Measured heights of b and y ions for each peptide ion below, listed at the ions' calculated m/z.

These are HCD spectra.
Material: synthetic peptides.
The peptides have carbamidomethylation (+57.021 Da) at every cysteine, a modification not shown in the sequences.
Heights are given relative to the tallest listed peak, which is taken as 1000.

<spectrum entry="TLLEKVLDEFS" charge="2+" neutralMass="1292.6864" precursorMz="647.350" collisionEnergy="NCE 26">
<masses>106.050 215.139 253.118 328.223 382.161 456.774 457.266 497.188 521.295 540.285 594.829 610.272 684.429 709.340 797.513 837.435 912.540 966.478 1041.583 1079.562 1188.651</masses>
<heights>110 670 470 110 30 20 70 50 170 40 50 20 160 30 230 120 160 300 1000 840 80</heights>
<label>"y1+" "b2+" "y2+" "b3+" "y3+" "b8++" "b4+" "y4+" "b9++" "y9++" "b10++" "y5+" "b6+" "y6+" "b7+" "y7+" "b8+" "y8+" "b9+" "y9+" "b10+"</label>
</spectrum>

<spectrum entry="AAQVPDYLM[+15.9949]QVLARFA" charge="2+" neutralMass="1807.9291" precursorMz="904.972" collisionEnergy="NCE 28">
<masses>143.081 271.140 370.208 393.224 464.262 577.346 676.414 720.371 769.905 804.473 951.508 1064.592 1227.655 1342.682 1439.735 1538.804</masses>
<heights>100 1000 190 80 110 110 30 280 50 40 40 40 50 20 580 30</heights>
<label>"b2+" "b3+" "b4+" "y3+" "y4+" "y5+" "y6+" "y12++" "y13++" "y7+" "y8+" "y9+" "y10+" "y11+" "y12+" "y13+"</label>
</spectrum>

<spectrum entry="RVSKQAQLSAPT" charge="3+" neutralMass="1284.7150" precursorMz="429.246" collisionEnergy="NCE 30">
<masses>120.066 172.108 217.118 256.177 288.155 300.185 335.703 343.209 399.733 456.275 471.304 499.791 535.309 599.362 670.399 798.458 911.542</masses>
<heights>10 20 1000 70 10 90 120 140 150 100 180 110 350 90 100 60 20</heights>
<label>"y1+" "b3++" "y2+" "b2+" "y3+" "b5++" "b6++" "b3+" "b7++" "b8++" "b4+" "b9++" "b10++" "b5+" "b6+" "b7+" "b8+"</label>
</spectrum>

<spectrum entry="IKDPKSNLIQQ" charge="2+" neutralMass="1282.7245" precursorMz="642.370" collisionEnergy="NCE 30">
<masses>147.076 242.186 275.135 357.213 388.219 448.764 505.306 569.335 582.361 585.828 669.393 783.436 896.520 927.526 1009.604 1042.553 1137.663</masses>
<heights>950 460 660 580 70 170 170 290 70 160 50 90 520 770 1000 350 350</heights>
<label>"y1+" "b2+" "y2+" "b3+" "y3+" "b8++" "b9++" "b10++" "b5+" "y10++" "b6+" "b7+" "b8+" "y8+" "b9+" "y9+" "b10+"</label>
</spectrum>

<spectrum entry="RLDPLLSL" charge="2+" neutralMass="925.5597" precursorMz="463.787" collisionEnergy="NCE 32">
<masses>132.102 219.134 270.192 298.182 385.219 398.240 482.272 595.356 708.440 795.472</masses>
<heights>400 700 20 20 790 20 310 1000 690 190</heights>
<label>"y1+" "y2+" "b2+" "b5++" "b3+" "b7++" "b4+" "b5+" "b6+" "b7+"</label>
</spectrum>

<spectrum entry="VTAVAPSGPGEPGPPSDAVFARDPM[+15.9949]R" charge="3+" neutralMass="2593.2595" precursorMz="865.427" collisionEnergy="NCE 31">
<masses>175.119 201.123 272.160 371.229 381.190 419.207 442.266 539.777 689.333 690.335 737.859 766.370 814.896 879.417 907.928 908.441 956.455 966.489 984.965 1028.481 1077.008 1112.526 1162.060 1197.579 1210.581</masses>
<heights>92 145 526 263 26 947 145 66 26 13 66 66 1000 26 26 39 211 13 132 118 816 250 39 39 237</heights>
<label>"y1+" "b2+" "b3+" "b4+" "y6++" "y3+" "b5+" "y9++" "y12++" "y5+" "y13++" "y14++" "y15++" "y16++" "y17++" "y7+" "y18++" "b11+" "y19++" "y20++" "y21++" "y22++" "y23++" "y24++" "b25++"</label>
</spectrum>

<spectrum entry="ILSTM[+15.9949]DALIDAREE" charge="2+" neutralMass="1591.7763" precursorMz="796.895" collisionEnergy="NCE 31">
<masses>227.175 314.207 433.204 504.241 562.291 589.772 619.268 640.295 677.317 683.811 732.352 740.353 748.355 845.436 861.439 916.473 974.523 1031.500 1178.536 1279.583 1366.615 1479.700</masses>
<heights>630 160 190 1000 30 90 960 80 50 90 1000 70 160 790 80 510 20 660 250 180 650 60</heights>
<label>"b2+" "b3+" "y3+" "y4+" "b5+" "y10++" "y5+" "y11++" "b6+" "y12++" "y6+" "y13++" "b7+" "y7+" "b8+" "y8+" "b9+" "y9+" "y10+" "y11+" "y12+" "y13+"</label>
</spectrum>

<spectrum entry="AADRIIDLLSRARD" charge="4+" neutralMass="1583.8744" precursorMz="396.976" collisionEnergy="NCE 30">
<masses>143.081 207.608 302.662 359.204 414.210 415.746 443.265 473.259 481.607 491.290 505.286 527.294 529.801 586.343</masses>
<heights>80 10 20 40 60 560 290 300 490 30 1000 70 110 80</heights>
<label>"b2+" "b4++" "y5++" "y6++" "b4+" "y7++" "y11+++" "y8++" "y12+++" "b9++" "y13+++" "b5+" "y9++" "y10++"</label>
</spectrum>

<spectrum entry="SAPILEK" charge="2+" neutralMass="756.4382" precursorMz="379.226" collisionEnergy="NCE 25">
<masses>147.113 159.076 276.155 300.192 335.710 389.239 502.324 599.376</masses>
<heights>50 200 40 1000 20 180 90 610</heights>
<label>"y1+" "b2+" "y2+" "y5++" "y6++" "y3+" "y4+" "y5+"</label>
</spectrum>

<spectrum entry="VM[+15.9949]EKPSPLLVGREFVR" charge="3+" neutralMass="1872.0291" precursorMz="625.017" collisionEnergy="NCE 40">
<masses>175.119 247.111 376.154 421.256 488.290 550.298 593.359 636.875 685.401 749.449 763.421 813.970 862.489 1185.710</masses>
<heights>160 60 20 40 20 20 170 110 1000 140 20 110 20 20</heights>
<label>"y1+" "b2+" "b3+" "y3+" "y8++" "y4+" "y10++" "y11++" "y12++" "y13++" "y6+" "y14++" "y7+" "y10+"</label>
</spectrum>

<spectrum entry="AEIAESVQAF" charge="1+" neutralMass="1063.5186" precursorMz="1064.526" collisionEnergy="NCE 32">
<masses>166.086 201.087 237.123 314.171 365.182 385.208 464.250 514.251 601.283 700.351 828.410 899.447</masses>
<heights>190 810 30 1000 160 530 50 270 260 80 40 110</heights>
<label>"y1+" "b2+" "y2+" "b3+" "y3+" "b4+" "y4+" "b5+" "b6+" "b7+" "b8+" "b9+"</label>
</spectrum>

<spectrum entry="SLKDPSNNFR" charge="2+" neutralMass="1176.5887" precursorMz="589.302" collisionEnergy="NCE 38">
<masses>175.119 201.123 322.187 367.683 436.230 444.245 489.244 550.273 637.305 734.358 849.385 977.480</masses>
<heights>40 30 20 50 10 90 30 20 50 1000 130 50</heights>
<label>"y1+" "b2+" "y2+" "y6++" "y3+" "b4+" "y8++" "y4+" "y5+" "y6+" "y7+" "y8+"</label>
</spectrum>

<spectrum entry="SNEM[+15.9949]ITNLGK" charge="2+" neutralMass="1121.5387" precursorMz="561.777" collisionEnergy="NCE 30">
<masses>147.113 202.082 204.134 317.218 331.125 396.718 431.261 461.239 478.160 518.261 532.309 591.244 645.393 792.428 919.419 921.471</masses>
<heights>190 660 550 260 260 40 310 70 220 60 1000 50 760 520 40 470</heights>
<label>"y1+" "b2+" "y2+" "y3+" "b3+" "y7++" "y4+" "y8++" "b4+" "y9++" "y5+" "b5+" "y6+" "y7+" "b8+" "y8+"</label>
</spectrum>